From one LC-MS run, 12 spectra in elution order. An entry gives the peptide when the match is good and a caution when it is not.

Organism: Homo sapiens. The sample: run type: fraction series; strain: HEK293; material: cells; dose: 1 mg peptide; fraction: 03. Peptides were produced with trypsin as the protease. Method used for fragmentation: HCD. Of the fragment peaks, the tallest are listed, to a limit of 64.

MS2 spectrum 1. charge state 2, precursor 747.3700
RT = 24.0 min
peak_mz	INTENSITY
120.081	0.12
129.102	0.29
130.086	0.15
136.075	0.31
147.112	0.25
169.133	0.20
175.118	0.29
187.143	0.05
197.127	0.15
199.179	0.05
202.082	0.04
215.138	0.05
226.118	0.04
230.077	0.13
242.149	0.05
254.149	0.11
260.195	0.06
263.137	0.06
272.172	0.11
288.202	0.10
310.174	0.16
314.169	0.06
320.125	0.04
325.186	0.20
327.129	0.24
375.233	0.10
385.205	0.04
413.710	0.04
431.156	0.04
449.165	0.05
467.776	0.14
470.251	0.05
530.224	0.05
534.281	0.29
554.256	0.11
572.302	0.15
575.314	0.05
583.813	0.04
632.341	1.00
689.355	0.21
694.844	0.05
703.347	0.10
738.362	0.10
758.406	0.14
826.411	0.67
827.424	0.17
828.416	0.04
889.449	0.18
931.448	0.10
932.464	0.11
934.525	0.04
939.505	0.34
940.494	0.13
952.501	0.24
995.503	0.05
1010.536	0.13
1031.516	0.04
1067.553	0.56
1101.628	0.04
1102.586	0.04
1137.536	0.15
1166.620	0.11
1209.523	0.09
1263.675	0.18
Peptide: NDPVGAIHNAESLR with an M+1 precursor, 90%
Formula: C62H101N21O22
Monoisotopic mass: 1491.7430 Da
Observed mass: 1492.725 Da (M+1 peak)
Order not fixed by the main ion series: N1-D2, A10-E11
Peaks accounted for: {"169.133": "int PV-CO", "175.118": "y1+", "197.127": "int PV", "202.082": "a2+", "230.077": "b2+", "242.149": "int GAI", "254.149": "int PVG", "288.202": "y2+", "325.186": "int PVGA", "327.129": "b3+", "375.233": "y3+", "413.710": "y7++", "470.251": "y8++", "534.281": "y10++", "554.256": "b6+", "575.314": "y5+", "583.813": "y11++", "632.341": "y12++", "689.355": "y6+", "738.362": "prec-NH3++", "826.411": "y7+", "939.505": "y8+", "1010.536": "y9+", "1067.553": "y10+", "1166.620": "y11+", "1263.675": "y12+"}

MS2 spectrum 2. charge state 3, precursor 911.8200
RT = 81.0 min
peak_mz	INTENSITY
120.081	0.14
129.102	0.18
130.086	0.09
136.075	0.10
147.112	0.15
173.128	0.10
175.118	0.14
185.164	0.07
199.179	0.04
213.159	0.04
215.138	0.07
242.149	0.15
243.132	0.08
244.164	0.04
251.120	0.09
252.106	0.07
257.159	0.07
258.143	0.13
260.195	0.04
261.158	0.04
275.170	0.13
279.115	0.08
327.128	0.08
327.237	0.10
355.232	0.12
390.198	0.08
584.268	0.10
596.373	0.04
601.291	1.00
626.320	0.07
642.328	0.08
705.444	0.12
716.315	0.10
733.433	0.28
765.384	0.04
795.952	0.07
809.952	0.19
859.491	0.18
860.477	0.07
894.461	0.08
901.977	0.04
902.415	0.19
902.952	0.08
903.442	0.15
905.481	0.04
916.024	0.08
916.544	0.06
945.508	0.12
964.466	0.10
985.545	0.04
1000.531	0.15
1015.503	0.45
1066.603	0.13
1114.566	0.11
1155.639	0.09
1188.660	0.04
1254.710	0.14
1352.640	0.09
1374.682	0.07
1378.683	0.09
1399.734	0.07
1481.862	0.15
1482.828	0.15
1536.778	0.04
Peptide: LAGLLQHPDPIVINHVISVDPNDQK with an M+1 precursor, 90%
Formula: C122H198N34O37
Monoisotopic mass: 2731.4657 Da
Observed mass: 2732.438 Da (M+1 peak)
Order not fixed by the main ion series: L1-G3, L5-Q6, P8-D9, P10-I11, I13-N14, S18-V19, P21-N22
Peaks accounted for: {"129.102": "y1-H2O+", "130.086": "y1-NH3+", "147.112": "y1+", "185.164": "int IV-CO", "213.159": "int IV", "242.149": "b3+", "252.106": "int NH", "257.159": "y2-H2O+", "258.143": "y2-NH3+", "275.170": "y2+", "327.128": "int DPN", "327.237": "a4+", "355.232": "b4+", "390.198": "y3+", "584.268": "y5-NH3+", "596.373": "b6+", "601.291": "y5+", "626.320": "y11++", "716.315": "y6+", "733.433": "b7+", "809.952": "b15++", "859.491": "b16++", "902.415": "y8+", "905.481": "prec-H2O+++", "916.024": "b17++", "945.508": "b9+", "1000.531": "y18++", "1015.503": "y9+", "1066.603": "b20++", "1114.566": "y10+", "1155.639": "b11+", "1254.710": "b12+", "1481.862": "b14+"}

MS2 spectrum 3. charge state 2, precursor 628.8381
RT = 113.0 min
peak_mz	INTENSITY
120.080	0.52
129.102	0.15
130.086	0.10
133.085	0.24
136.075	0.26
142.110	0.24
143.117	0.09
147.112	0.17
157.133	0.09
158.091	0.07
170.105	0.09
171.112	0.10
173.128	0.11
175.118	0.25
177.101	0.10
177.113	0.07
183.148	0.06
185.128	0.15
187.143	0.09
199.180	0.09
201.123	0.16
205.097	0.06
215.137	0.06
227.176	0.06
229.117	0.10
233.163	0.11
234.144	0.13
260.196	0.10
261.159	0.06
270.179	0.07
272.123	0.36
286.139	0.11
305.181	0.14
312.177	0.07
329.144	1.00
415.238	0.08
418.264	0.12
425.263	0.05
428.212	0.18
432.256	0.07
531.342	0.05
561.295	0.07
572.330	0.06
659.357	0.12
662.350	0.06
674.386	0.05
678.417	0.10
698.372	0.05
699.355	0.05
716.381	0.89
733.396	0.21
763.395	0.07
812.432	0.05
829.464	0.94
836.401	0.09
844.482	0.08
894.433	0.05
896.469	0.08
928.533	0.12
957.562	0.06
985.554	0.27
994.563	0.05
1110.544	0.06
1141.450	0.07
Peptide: [+43.0058]-DLGVLGSFIHR, 99%
Formula: C56H89N17O16
Monoisotopic mass: 1255.6673 Da
Mass error: -4.5 ppm
Observed mass: 1255.662 Da
Order not fixed by the main ion series: D1-L2
Peaks accounted for: {"120.080": "immonium F", "143.117": "int LG-CO", "158.091": "y1-NH3+", "171.112": "int LG", "175.118": "y1+", "233.163": "int FI-CO", "261.159": "int FI", "270.179": "int LGV", "272.123": "b2+", "312.177": "y2+", "329.144": "b3+", "415.238": "y7++", "425.263": "y3+", "428.212": "b4+", "572.330": "y4+", "659.357": "y5+", "698.372": "y6-H2O+", "699.355": "y6-NH3+", "716.381": "y6+", "812.432": "y7-NH3+", "829.464": "y7+", "928.533": "y8+", "985.554": "y9+"}

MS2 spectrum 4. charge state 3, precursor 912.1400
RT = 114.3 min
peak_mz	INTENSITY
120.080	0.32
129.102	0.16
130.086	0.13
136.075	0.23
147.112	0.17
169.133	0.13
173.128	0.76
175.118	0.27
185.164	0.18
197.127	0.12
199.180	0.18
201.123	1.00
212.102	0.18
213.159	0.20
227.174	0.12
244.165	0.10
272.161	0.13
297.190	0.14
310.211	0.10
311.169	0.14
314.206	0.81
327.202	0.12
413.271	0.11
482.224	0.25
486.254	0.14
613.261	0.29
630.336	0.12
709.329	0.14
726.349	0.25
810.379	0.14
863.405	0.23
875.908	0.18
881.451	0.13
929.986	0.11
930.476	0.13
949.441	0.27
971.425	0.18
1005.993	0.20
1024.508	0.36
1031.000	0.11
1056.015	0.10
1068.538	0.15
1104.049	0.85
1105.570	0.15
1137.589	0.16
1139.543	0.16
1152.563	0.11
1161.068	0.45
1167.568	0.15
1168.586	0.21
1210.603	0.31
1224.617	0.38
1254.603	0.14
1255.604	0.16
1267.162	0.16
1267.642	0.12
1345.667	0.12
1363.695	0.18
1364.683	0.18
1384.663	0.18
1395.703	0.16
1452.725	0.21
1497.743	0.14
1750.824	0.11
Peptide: SLLVNPVLFPNREDYIHLMGYDK with an M+1 precursor, 90%
Formula: C126H193N31O35S
Monoisotopic mass: 2732.3996 Da
Observed mass: 2733.398 Da (M+1 peak)
Order not fixed by the main ion series: S1-L2, P6-V7, P10-E13, Y15-I16, G20-D22
Peaks accounted for: {"120.080": "immonium F", "129.102": "y1-H2O+", "130.086": "y1-NH3+", "136.075": "immonium Y", "147.112": "y1+", "169.133": "int PV-CO", "173.128": "a2+", "185.164": "int LV-CO", "197.127": "int PV", "199.180": "int LL-CO", "201.123": "b2+", "212.102": "int NP", "213.159": "int LV", "227.174": "int LL", "310.211": "int PVL", "311.169": "int VNP", "314.206": "b3+", "327.202": "int LVN", "413.271": "b4+", "482.224": "y4+", "613.261": "y5+", "709.329": "y6-NH3+", "726.349": "y6+", "863.405": "y7+", "875.908": "y14++", "949.441": "y15++", "1005.993": "y16++", "1104.049": "y18++", "1139.543": "y9+", "1152.563": "y19-NH3++", "1161.068": "y19++", "1210.603": "y20++", "1254.603": "y10+", "1255.604": "y10+ 13C", "1267.162": "y21++", "1750.824": "y14+"}

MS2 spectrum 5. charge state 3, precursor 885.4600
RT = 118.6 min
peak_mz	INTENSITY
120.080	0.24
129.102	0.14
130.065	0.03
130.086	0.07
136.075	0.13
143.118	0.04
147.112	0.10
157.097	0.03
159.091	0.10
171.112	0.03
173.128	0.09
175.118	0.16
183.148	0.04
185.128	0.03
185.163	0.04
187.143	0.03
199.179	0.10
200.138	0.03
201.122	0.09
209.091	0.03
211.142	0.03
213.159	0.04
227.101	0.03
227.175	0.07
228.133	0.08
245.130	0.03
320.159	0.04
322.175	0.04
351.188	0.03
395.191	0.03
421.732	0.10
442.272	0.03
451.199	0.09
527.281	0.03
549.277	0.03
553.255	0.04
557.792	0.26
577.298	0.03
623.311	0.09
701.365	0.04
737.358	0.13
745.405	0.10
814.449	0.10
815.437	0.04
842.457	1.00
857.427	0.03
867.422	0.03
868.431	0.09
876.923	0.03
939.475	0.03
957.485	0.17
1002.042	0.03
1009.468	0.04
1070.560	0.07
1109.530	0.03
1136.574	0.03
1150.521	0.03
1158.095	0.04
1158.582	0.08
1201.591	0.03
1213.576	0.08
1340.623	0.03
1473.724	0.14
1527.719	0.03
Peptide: EPLPPIQQHIWNMLN[+0.9840]PPAEVTTK, 90%
Formula: C121H188N30O35S
Monoisotopic mass: 2653.3574 Da
Mass error: +0.3 ppm
Observed mass: 2653.358 Da
Order not fixed by the main ion series: E1-P2, P4-M13, P17-T22
Peaks accounted for: {"129.102": "y1-H2O+", "130.086": "y1-NH3+", "147.112": "y1+", "159.091": "immonium W", "209.091": "b2-H2O+", "227.101": "b2+", "322.175": "b3-H2O+", "395.191": "int PPAE", "421.732": "y8++", "701.365": "int PPIQQH", "745.405": "y7+", "842.457": "y8+", "939.475": "y9-H2O+", "957.485": "y9+", "1070.560": "y10+", "1158.095": "y20++"}

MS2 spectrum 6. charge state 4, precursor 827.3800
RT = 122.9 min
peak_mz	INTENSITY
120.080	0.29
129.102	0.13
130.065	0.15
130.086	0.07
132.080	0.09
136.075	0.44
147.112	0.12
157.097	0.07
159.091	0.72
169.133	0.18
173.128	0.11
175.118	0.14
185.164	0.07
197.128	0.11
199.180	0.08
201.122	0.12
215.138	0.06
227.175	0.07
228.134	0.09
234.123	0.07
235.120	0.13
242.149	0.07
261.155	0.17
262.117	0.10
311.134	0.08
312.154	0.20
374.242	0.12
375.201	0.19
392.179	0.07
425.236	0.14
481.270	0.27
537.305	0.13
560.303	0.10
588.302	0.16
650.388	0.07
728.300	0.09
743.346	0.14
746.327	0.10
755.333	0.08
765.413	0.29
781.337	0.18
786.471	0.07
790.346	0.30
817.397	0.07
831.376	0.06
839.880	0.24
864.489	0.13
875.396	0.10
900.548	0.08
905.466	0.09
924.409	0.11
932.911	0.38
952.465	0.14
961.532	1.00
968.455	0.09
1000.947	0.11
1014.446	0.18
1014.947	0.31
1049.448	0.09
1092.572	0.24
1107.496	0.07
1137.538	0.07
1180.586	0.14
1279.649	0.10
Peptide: YTDPHNPHSPFNTAVADYWMPVDLYIGGK with an M+1 precursor, 90%
Formula: C153H213N37O44S
Monoisotopic mass: 3304.5288 Da
Observed mass: 3305.491 Da (M+1 peak)
Order not fixed by the main ion series: Y1-N6, P7-S9, P10-A14
Peaks accounted for: {"120.080": "immonium F", "129.102": "y1-H2O+", "130.086": "y1-NH3+", "136.075": "immonium Y", "147.112": "y1+", "159.091": "immonium W", "169.133": "int PV-CO", "197.128": "int PV", "228.134": "int IGG", "234.123": "int FN-CO", "235.120": "int PH", "242.149": "int AVA", "261.155": "y3+", "262.117": "int FN", "312.154": "int PVD", "374.242": "y4+", "392.179": "int DLY", "425.236": "int PVDL", "481.270": "y9++", "537.305": "y5+", "588.302": "int PVDLY", "650.388": "y6+", "728.300": "b6+", "746.327": "b13-NH3++", "765.413": "y7+", "781.337": "b14-H2O++", "790.346": "b14++", "831.376": "b15-NH3++", "839.880": "b15++", "864.489": "y8+", "875.396": "b16++", "924.409": "b17-NH3++", "932.911": "b17++", "961.532": "y9+", "1014.446": "b18++", "1014.947": "b18++ 13C", "1049.448": "b9+", "1092.572": "y10+", "1107.496": "b19++"}

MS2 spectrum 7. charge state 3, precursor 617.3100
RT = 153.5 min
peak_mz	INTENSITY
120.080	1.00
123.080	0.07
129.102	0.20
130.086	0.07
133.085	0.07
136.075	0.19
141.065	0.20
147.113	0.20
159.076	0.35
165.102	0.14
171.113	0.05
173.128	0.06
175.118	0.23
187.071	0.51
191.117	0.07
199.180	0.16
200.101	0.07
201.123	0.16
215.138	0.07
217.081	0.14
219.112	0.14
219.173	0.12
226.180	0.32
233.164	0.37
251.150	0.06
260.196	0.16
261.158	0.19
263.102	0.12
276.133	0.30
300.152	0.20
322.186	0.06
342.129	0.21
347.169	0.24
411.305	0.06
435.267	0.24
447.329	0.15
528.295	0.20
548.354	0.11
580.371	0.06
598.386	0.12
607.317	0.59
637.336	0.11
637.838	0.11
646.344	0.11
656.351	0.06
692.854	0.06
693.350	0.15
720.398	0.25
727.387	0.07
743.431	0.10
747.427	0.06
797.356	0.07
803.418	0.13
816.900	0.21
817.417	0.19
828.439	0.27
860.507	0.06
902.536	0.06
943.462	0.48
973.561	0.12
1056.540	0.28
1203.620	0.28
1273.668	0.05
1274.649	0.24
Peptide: GELFQAFIDTAQHMLK with an M+1 precursor, 80%; GELFQ[+0.9840]AFIDTAQHMLK, 10%
Observed mass: 1848.908 Da (M+1 peak)
Peaks accounted for, taking the likeliest candidate: {"120.080": "immonium F", "129.102": "y1-H2O+", "130.086": "y1-NH3+", "147.113": "y1+", "159.076": "a2+", "187.071": "b2+", "191.117": "int AF-CO", "200.101": "int QA", "217.081": "int DT", "219.112": "int AF", "233.164": "int LF-CO", "260.196": "y2+", "261.158": "int LF", "276.133": "int FQ", "300.152": "b3+", "347.169": "int FQA", "528.295": "y4+", "637.838": "y11++", "656.351": "y5+", "692.854": "y12-H2O++", "693.350": "y12-NH3++", "727.387": "y6+", "828.439": "y7+", "943.462": "y8+", "1056.540": "y9+", "1203.620": "y10+", "1274.649": "y11+"}

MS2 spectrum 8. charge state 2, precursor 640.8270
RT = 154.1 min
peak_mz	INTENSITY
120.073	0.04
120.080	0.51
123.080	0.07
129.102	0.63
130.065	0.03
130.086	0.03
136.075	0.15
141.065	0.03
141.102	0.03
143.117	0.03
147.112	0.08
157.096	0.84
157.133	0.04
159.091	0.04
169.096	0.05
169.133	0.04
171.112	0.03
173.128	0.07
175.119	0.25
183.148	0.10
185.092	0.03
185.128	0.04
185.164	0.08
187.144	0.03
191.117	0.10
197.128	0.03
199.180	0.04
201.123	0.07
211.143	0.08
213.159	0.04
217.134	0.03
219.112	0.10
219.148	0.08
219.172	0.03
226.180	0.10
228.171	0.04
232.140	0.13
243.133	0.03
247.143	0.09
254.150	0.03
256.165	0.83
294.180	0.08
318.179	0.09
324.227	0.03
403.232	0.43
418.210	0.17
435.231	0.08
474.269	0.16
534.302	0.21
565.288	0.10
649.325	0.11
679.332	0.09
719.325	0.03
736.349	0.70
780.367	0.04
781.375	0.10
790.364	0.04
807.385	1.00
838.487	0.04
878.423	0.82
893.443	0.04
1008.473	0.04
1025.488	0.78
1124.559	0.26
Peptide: [+43.0058]-IVFAAGNFWGR, 99%
Formula: C61H85N17O14
Monoisotopic mass: 1279.6462 Da
Mass error: -5.3 ppm
Observed mass: 1279.639 Da
Order not fixed by the main ion series: F8-W9
Peaks accounted for: {"120.080": "immonium F", "129.102": "a1+", "157.096": "b1+", "159.091": "immonium W", "175.119": "y1+", "191.117": "int FA-CO", "219.112": "int FA", "219.148": "int VF-CO", "228.171": "a2+", "232.140": "y2+", "247.143": "int VF", "256.165": "b2+", "318.179": "int VFA", "403.232": "b3+", "474.269": "b4+", "565.288": "y4+", "679.332": "y5+", "719.325": "y6-NH3+", "736.349": "y6+", "790.364": "y7-NH3+", "807.385": "y7+", "878.423": "y8+", "1008.473": "y9-NH3+", "1025.488": "y9+", "1124.559": "y10+"}
Probably mixed in: FPSLPILSPALMDVPYR, 3+, precursor 639.35. Ions: y3+ 435.231, y4+ 534.302, y5+ 649.325, y6+ 780.367

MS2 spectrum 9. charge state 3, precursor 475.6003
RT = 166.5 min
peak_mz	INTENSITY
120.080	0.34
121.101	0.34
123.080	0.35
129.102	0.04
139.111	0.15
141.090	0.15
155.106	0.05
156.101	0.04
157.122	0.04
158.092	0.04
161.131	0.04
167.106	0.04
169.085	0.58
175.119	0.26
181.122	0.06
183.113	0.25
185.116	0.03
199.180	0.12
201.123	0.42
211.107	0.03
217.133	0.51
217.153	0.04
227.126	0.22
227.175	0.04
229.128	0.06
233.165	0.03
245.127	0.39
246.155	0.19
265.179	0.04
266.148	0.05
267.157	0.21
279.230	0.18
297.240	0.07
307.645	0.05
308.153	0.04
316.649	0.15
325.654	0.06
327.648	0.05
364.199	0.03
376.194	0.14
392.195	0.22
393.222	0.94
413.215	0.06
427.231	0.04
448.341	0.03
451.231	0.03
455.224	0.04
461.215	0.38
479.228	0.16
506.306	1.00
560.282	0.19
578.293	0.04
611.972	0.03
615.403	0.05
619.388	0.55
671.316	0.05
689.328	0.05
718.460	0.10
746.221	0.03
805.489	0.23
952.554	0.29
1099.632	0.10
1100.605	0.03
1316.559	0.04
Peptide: EVPFFSVLLFAR, 99%
Formula: C71H105N15O16
Monoisotopic mass: 1423.7864 Da
Mass error: -5.1 ppm
Observed mass: 1423.779 Da
Order not fixed by the main ion series: E1-P3
Peaks accounted for: {"120.080": "immonium F", "158.092": "y1-NH3+", "175.119": "y1+", "199.180": "int LL-CO", "201.123": "a2+", "211.107": "b2-H2O+", "217.133": "int PF-CO", "227.175": "int LL", "229.128": "y2-NH3+", "245.127": "int PF", "246.155": "y2+", "376.194": "y3-NH3+", "392.195": "int PFF", "393.222": "y3+", "455.224": "b4-H2O+", "479.228": "int PFFS", "506.306": "y4+", "578.293": "int PFFSV", "619.388": "y5+", "689.328": "b6-H2O+", "718.460": "y6+", "805.489": "y7+", "952.554": "y8+", "1099.632": "y9+"}

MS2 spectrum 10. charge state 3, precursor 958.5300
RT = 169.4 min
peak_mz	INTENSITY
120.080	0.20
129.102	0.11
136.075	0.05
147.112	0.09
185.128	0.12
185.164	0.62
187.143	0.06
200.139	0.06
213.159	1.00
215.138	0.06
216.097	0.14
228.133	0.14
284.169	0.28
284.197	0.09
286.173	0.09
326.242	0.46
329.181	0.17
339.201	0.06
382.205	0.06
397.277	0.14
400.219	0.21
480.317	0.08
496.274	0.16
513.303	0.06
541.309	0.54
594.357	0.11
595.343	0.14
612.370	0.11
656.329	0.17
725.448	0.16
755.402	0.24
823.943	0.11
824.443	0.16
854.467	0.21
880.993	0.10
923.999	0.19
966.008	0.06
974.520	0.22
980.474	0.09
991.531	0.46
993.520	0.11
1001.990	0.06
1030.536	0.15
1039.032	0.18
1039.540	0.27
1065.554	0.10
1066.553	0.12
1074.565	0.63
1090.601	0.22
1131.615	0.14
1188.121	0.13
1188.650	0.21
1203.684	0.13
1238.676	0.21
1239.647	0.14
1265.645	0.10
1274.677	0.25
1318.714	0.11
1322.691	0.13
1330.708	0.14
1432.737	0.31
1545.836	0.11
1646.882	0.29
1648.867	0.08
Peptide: IVLATNIAETSITINDIVHVVDSGLHK with an M+1 precursor, 90%
Formula: C127H214N34O41
Monoisotopic mass: 2871.5706 Da
Observed mass: 2872.568 Da (M+1 peak)
Order not fixed by the main ion series: I1-V2, S11-I12, S23-G24
Peaks accounted for: {"129.102": "y1-H2O+", "147.112": "y1+", "185.128": "int LA", "185.164": "a2+", "187.143": "int IT-CO", "200.139": "int NI-CO", "213.159": "b2+", "215.138": "int IT", "216.097": "int TN", "228.133": "int NI", "284.169": "y2+", "284.197": "int VLA", "286.173": "int LAT", "326.242": "b3+", "329.181": "int TNI", "397.277": "b4+", "400.219": "int LATN", "480.317": "b5-H2O+", "496.274": "y9++", "541.309": "y5+", "594.357": "b6-H2O+", "595.343": "b6-NH3+", "612.370": "b6+", "656.329": "y6+", "725.448": "b7+", "755.402": "y7+", "823.943": "y15++", "824.443": "y15++ 13C", "854.467": "y8+", "923.999": "y17++", "966.008": "y18-NH3++", "974.520": "y18++", "991.531": "y9+", "1030.536": "y19-NH3++", "1039.032": "y19++", "1039.540": "y19++ 13C", "1065.554": "y20-H2O++", "1074.565": "y20++", "1090.601": "y10+", "1188.121": "y22++", "1203.684": "y11+", "1238.676": "b24++", "1265.645": "y24-NH3++", "1318.714": "y12+", "1330.708": "y25++", "1432.737": "y13+", "1545.836": "y14+", "1646.882": "y15+"}

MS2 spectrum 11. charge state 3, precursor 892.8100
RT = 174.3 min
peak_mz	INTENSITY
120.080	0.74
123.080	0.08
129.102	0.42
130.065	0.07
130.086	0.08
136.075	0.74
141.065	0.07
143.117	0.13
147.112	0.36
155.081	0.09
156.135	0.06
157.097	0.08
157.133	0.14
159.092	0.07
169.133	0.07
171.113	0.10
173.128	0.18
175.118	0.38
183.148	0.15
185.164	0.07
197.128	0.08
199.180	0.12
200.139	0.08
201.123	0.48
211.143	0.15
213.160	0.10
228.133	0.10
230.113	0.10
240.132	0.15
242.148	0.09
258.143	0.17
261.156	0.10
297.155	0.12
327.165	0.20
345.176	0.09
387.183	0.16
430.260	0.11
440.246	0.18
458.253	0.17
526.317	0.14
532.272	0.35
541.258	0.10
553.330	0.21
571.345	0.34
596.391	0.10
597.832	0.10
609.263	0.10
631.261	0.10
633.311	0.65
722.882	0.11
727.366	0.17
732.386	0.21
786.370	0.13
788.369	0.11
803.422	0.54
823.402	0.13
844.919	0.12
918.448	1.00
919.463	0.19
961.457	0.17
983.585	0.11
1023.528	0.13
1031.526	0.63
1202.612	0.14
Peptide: SLSGLLPAQTSLEYALLDAVTQQEK with an M+1 precursor, 90%
Formula: C118H195N29O41
Monoisotopic mass: 2674.4065 Da
Observed mass: 2675.408 Da (M+1 peak)
Order not fixed by the main ion series: S1-L2, S3-G4, P7-L16, Q22-E24
Peaks accounted for: {"129.102": "y1-H2O+", "130.086": "y1-NH3+", "136.075": "immonium Y", "143.117": "int GL-CO", "147.112": "y1+", "171.113": "int GL", "173.128": "a2+", "183.148": "int LP-CO", "201.123": "b2+", "211.143": "int LP", "230.113": "int QT", "258.143": "y2-H2O+", "297.155": "int PAQ", "327.165": "b4-H2O+", "345.176": "b4+", "387.183": "y3-NH3+", "440.246": "b5-H2O+", "458.253": "b5+", "532.272": "y4+", "553.330": "b6-H2O+", "571.345": "b6+", "633.311": "y5+", "732.386": "y6+", "803.422": "y7+", "918.448": "y8+", "1031.526": "y9+"}

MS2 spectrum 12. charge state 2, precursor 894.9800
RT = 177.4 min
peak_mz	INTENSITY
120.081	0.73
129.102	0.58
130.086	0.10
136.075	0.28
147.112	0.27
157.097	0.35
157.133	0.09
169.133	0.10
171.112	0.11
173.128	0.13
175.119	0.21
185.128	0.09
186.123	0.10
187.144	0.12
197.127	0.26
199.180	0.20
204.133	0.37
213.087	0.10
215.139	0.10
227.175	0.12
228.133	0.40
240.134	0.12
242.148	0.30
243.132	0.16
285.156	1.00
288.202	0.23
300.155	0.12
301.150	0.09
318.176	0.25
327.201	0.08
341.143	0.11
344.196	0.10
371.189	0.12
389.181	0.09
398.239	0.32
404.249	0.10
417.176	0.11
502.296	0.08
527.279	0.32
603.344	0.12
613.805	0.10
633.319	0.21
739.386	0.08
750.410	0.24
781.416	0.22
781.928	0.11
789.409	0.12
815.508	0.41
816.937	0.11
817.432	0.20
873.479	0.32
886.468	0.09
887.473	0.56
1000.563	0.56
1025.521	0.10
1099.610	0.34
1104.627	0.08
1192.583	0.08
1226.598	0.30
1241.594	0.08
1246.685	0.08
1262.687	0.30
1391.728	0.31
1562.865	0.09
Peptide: [+43.0058]-LAGLEYVLHFTALNGK, 99%
Formula: C83H129N21O23
Monoisotopic mass: 1787.9570 Da
Mass error: -6.5 ppm
Observed mass: 1787.945 Da
Order not fixed by the main ion series: A12-L13
Peaks accounted for: {"120.081": "immonium F", "129.102": "a1+", "130.086": "y1-NH3+", "136.075": "immonium Y", "147.112": "y1+", "157.097": "b1+", "157.133": "int AL-CO", "171.112": "int GL", "185.128": "int AL", "186.123": "y2-H2O+", "204.133": "y2+", "215.139": "int LE-CO", "228.133": "b2+", "242.148": "int AGL", "243.132": "int LE", "285.156": "b3+", "300.155": "int GLE", "301.150": "y3-NH3+", "318.176": "y3+", "371.189": "int AGLE", "398.239": "b4+", "502.296": "y5+", "527.279": "b5+", "603.344": "y6+", "750.410": "y7+", "781.416": "y14++", "789.409": "b7+", "816.937": "y15++", "817.432": "y15++ 13C", "886.468": "prec-NH3++", "887.473": "y8+", "1000.563": "y9+", "1099.610": "y10+", "1262.687": "y11+", "1391.728": "y12+"}